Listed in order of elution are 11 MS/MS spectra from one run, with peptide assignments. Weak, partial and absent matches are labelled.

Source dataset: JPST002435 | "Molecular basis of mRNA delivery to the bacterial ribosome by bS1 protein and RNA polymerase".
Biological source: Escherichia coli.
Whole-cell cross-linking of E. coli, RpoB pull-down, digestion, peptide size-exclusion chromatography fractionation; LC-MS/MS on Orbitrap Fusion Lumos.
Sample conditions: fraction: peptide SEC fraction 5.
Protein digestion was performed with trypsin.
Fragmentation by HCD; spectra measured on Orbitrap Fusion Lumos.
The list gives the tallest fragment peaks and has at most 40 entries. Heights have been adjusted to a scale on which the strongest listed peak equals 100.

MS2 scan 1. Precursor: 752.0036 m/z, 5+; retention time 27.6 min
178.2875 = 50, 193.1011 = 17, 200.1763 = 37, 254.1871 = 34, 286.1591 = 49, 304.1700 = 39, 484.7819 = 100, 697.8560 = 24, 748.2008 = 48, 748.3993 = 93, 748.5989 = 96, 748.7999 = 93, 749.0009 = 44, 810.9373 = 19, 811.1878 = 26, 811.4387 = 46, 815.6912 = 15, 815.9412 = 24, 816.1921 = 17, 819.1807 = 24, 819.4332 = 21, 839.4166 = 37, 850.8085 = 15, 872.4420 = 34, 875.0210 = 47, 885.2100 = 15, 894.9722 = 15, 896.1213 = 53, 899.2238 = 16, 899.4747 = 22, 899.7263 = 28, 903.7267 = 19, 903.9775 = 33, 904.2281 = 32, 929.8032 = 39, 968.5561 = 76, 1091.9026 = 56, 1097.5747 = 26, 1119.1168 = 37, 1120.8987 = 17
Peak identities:
286.1591 b_2
484.7819 y_9^2+
839.4166 b_22^3+
872.4420 b_23^3+
896.1213 b_24^3+
929.8032 b_25^3+
968.5561 y_9
Call: WVLASRPHGAPVPENFRLEEDDVATPGEGQVLLR via the M+1 peak (0.25) or another sequence or form (0.75)

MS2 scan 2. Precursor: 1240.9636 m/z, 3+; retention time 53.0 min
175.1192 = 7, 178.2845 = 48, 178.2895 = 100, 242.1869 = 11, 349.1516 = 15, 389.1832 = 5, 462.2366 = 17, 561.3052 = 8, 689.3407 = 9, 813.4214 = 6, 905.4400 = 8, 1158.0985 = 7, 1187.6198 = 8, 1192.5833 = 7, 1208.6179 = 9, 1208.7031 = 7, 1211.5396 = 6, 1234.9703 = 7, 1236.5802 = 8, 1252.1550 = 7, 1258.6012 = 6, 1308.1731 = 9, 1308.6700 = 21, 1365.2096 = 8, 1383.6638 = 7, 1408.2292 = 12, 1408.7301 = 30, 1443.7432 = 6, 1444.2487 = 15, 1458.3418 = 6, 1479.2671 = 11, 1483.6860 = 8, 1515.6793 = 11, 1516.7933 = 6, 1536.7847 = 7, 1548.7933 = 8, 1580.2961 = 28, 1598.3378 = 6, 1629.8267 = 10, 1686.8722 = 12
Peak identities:
175.1192 y_1
349.1516 b_3
462.2366 b_4
561.3052 b_5
689.3407 y_6
905.4400 b_9
1158.0985 y_21^2+
1192.5833 y_11
1308.1731 y_24^2+
1308.6700 y_24^2+ iso1
1408.2292 y_26^2+
1408.7301 y_26^2+ iso1
1443.7432 y_27^2+
1444.2487 y_27^2+ iso1
1479.2671 y_28^2+
1536.7847 y_29^2+
1580.2961 y_30^2+
1629.8267 y_31^2+
Call: GYQLVSDAASLNSVTEANQQKPLLGLFADGNM(ox)PVR via the M+1 peak (0.85) or another sequence or form (0.15)

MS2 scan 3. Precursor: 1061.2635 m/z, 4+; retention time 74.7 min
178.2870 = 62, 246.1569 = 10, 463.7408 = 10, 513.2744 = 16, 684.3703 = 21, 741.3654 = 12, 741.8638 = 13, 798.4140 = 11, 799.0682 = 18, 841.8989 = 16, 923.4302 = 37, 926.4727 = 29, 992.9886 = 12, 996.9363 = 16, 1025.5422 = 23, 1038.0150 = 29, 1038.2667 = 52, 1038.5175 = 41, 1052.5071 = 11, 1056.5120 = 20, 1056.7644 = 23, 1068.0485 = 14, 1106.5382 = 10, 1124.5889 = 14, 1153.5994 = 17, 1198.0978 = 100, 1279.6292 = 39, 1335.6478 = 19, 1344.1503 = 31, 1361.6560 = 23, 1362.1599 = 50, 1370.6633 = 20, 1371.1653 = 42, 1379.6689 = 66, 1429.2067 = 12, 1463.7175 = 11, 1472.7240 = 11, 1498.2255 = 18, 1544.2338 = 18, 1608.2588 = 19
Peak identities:
923.4302 y_7
996.9363 y_17^2+
1056.5120 p-NH3^4+
1056.7644 p-NH3^4+ iso1
1068.0485 b_19^2+
1124.5889 b_20^2+
1370.6633 b_12-NH3
1544.2338 b_28-NH3^2+
Call: QSEEQISMVILEANAHQLLLPTDDEGQNNVTENYFLH via the M+2 peak (0.60) or another sequence or form (0.40)

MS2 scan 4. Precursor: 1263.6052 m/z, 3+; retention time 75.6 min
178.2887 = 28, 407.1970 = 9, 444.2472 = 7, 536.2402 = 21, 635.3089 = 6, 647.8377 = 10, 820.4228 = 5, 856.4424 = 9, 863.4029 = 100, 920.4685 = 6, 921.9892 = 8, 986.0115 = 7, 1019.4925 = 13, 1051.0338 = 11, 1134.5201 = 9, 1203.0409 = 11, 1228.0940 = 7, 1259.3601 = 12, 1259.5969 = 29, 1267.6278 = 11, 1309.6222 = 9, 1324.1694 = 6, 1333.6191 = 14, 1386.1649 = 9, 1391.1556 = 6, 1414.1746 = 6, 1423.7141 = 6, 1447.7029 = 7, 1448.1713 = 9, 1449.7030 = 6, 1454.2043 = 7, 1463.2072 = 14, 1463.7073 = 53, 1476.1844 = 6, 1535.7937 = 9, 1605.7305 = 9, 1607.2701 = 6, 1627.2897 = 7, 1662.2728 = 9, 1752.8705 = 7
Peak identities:
407.1970 y_3
536.2402 y_4
635.3089 y_5
863.4029 y_7
920.4685 b_7
1019.4925 y_9
1134.5201 y_10
1228.0940 b_22^2+
1333.6191 y_12
1391.1556 y_26^2+
1454.2043 b_27-H2O^2+
1463.2072 b_27^2+
1463.7073 b_27^2+ iso1
1535.7937 b_14
Call: RITEC(cam)LFSGSLSALSEADFEQLAQDGVPMVEMEK via the M+1 peak (0.90)
Protein's organism: Escherichia coli

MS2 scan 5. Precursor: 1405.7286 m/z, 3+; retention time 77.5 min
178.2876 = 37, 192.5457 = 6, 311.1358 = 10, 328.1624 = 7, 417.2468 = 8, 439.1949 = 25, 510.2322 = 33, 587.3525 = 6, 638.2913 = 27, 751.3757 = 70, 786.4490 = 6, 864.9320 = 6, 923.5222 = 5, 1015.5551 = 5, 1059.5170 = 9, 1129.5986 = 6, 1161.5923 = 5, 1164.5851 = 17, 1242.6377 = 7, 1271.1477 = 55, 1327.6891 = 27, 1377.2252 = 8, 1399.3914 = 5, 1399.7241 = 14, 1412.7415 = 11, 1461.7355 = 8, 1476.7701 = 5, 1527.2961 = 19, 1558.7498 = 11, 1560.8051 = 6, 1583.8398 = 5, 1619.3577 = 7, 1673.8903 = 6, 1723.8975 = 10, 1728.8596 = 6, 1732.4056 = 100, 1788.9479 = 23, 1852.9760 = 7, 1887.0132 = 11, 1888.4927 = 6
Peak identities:
311.1358 b_3-NH3
328.1624 b_3
417.2468 y_3
439.1949 b_4-NH3
510.2322 b_5-NH3
587.3525 y_5
638.2913 b_6-NH3
751.3757 b_7-NH3
786.4490 y_7
1161.5923 b_11-NH3
1399.7241 p-H2O^3+
1461.7355 b_14-NH3
1560.8051 b_15-NH3
1673.8903 b_16-NH3
1887.0132 b_18-NH3
Call: QQAQAQLPEAITQAVIGRPINFQGLGGDE(me)ANAQAQGILER (0.20) or QQAQAQLPEAITQAVIGRPINFQGLGGD(me)EANAQAQGILER (0.10) or QQAQAQLPEAITQAVIGR(me)PINFQGLGGDEANAQAQGILER (0.05) or another sequence or form (0.65)
The peaks do not settle the modification site.

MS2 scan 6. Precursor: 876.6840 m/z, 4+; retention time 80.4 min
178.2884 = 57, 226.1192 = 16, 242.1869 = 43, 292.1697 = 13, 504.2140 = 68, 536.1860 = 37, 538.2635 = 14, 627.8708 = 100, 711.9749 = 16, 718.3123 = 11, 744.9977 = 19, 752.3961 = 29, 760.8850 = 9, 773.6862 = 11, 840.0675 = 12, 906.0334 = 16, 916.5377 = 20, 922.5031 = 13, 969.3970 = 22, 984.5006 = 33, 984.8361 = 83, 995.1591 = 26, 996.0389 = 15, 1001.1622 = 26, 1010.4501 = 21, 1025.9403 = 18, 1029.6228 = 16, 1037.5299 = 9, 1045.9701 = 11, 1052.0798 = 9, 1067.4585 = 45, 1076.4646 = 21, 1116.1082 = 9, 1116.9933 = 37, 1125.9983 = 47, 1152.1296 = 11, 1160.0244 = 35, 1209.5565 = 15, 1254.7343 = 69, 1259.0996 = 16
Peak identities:
538.2635 y_4
752.3961 y_6
760.8850 y_14^2+
922.5031 y_8
1037.5299 y_9
Call: GDNMIVLTPSDHMLVPDFPGLSEDGITITFDR via the M+1 peak (0.60) or another sequence or form (0.40)

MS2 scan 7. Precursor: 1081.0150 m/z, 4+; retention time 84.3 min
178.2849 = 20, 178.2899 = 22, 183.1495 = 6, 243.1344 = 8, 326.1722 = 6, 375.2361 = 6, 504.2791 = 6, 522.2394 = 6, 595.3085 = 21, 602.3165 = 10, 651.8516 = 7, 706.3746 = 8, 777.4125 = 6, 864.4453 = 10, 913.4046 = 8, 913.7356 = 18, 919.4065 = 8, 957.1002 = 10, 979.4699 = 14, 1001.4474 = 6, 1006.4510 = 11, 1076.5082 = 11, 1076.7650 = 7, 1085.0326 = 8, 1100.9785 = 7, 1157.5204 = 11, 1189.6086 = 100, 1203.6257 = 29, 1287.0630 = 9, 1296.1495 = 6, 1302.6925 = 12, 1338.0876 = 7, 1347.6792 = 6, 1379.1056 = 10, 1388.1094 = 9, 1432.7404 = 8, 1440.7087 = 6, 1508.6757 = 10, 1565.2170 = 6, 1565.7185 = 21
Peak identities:
504.2791 b_4
595.3085 b_10^2+
651.8516 b_11^2+
1189.6086 b_10
1302.6925 b_11
1508.6757 y_26^2+
1565.2170 y_27^2+
1565.7185 y_27^2+ iso1
Call: LQVYHFSINSIDIAM(ox)EVMTRAFTFSDSSASKEDENYR via the M+3 peak (0.30) or LQVYHFSINSIDIAMEVM(ox)TRAFTFSDSSASKEDENYR via the M+3 peak (0.30) or another sequence or form (0.40)
The peaks do not settle the modification site.

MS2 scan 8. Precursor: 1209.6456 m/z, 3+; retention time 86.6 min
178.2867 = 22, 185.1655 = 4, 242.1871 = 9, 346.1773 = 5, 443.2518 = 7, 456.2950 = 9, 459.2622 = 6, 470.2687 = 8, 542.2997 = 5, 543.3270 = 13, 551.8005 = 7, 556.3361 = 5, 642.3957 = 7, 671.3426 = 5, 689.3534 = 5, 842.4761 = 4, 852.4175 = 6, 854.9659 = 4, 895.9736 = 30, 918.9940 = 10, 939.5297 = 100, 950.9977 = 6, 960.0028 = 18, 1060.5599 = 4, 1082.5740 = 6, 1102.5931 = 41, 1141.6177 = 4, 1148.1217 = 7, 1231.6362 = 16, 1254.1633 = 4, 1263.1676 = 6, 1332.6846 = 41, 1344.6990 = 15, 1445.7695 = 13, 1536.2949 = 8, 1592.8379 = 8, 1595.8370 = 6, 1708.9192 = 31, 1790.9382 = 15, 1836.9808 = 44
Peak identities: -
Call: no peptide assigned

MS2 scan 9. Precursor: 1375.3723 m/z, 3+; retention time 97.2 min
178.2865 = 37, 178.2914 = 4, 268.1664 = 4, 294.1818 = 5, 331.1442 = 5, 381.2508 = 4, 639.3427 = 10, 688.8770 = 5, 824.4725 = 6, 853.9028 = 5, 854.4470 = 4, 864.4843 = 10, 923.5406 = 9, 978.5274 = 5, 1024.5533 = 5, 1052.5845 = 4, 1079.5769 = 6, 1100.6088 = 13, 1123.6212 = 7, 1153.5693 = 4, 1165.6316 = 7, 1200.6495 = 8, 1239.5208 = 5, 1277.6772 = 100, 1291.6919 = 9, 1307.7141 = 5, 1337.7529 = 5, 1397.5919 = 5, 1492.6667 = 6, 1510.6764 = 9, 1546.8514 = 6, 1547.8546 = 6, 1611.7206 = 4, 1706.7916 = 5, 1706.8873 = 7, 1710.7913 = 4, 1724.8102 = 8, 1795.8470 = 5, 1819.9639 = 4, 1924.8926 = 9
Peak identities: -
Call: no reliable match

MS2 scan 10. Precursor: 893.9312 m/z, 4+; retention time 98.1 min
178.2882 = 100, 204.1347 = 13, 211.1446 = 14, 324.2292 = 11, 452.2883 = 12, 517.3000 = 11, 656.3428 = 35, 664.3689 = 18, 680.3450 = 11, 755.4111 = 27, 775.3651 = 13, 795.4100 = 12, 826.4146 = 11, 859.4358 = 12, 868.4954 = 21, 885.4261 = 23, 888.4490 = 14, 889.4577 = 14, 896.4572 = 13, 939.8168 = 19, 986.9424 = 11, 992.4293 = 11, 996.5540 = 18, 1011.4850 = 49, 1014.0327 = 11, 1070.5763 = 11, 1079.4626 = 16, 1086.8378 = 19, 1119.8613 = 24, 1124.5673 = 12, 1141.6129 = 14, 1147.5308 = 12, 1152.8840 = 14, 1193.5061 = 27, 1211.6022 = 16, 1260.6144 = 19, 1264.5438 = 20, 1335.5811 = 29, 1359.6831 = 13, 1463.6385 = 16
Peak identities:
204.1347 y_2
517.3000 y_5
664.3689 y_6
775.3651 b_7
795.4100 y_7
888.4490 b_8
889.4577 b_8 iso1
896.4572 y_8
1011.4850 y_9
1124.5673 y_10
1147.5308 b_11
1211.6022 y_11
1260.6144 b_12
1359.6831 b_13
Call: VEEFAAQLGSDIVLQC(cam)DVAEDASIDTMFAELGK via the M+1 peak (0.90)
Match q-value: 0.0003
Protein's organism: Escherichia coli

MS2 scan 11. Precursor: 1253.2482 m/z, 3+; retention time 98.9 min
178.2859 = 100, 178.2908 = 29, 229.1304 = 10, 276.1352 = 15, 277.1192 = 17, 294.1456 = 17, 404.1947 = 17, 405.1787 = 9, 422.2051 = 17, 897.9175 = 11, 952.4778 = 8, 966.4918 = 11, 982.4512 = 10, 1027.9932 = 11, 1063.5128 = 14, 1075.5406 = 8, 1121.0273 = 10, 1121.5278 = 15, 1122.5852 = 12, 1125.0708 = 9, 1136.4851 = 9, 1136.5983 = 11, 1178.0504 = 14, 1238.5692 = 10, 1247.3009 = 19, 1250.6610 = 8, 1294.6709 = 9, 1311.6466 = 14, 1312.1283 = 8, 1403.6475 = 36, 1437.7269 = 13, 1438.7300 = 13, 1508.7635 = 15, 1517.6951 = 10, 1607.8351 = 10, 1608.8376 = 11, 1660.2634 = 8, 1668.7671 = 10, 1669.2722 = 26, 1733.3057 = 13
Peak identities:
276.1352 y_2-H2O
277.1192 y_2-NH3
294.1456 y_2
404.1947 y_3-H2O
405.1787 y_3-NH3
422.2051 y_3
897.9175 b_16^2+
1027.9932 b_18^2+
1063.5128 b_19^2+
1121.0273 b_20^2+
1121.5278 y_31^3+
1136.4851 y_10
1178.0504 b_21^2+
1238.5692 b_11
1403.6475 y_13
1517.6951 y_14
1660.2634 b_31-NH3^2+
1668.7671 b_31^2+
1669.2722 b_31^2+ iso1
Call: TMYATLEEAIDAAREEFLADNPGIDAEDANVQQF (0.90)
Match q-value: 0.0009
Protein's organism: Escherichia coli